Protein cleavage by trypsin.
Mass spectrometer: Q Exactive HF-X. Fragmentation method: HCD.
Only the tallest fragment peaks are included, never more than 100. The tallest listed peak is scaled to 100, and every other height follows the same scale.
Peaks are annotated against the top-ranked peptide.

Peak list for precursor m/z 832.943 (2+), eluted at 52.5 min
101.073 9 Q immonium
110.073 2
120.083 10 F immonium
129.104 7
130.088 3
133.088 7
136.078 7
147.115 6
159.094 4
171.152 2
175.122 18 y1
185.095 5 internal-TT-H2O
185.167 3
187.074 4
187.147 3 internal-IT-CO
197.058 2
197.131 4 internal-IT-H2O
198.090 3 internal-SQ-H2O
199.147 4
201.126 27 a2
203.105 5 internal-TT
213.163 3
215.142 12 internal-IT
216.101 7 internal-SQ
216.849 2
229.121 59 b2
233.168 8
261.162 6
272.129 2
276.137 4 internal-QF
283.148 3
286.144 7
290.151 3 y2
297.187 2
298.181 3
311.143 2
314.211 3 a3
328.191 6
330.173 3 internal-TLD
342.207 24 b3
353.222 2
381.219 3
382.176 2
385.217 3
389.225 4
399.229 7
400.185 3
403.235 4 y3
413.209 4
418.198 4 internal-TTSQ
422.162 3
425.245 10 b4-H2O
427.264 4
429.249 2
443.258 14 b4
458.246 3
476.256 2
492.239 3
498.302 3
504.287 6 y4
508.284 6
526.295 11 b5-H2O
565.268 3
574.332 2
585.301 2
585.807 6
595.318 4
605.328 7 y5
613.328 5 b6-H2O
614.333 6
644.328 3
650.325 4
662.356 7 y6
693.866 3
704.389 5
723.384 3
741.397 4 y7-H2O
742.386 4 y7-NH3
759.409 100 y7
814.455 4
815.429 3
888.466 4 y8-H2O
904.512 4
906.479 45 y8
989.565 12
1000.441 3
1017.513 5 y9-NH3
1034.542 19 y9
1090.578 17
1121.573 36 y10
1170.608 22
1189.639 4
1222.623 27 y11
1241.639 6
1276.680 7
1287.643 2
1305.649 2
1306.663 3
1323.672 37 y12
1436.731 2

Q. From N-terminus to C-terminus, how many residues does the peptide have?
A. Residue count: 15.

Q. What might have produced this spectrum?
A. DLITTSQFPGTTLDR (prob. 99%)
Probably mixed in: LFQSVGETVVLEESK (2+), giving y1 147.12, b2 261.16, b3 389.23, b4 476.26, y4 492.24, y6 704.39, y8 904.51, y10 1090.58, y12 1276.68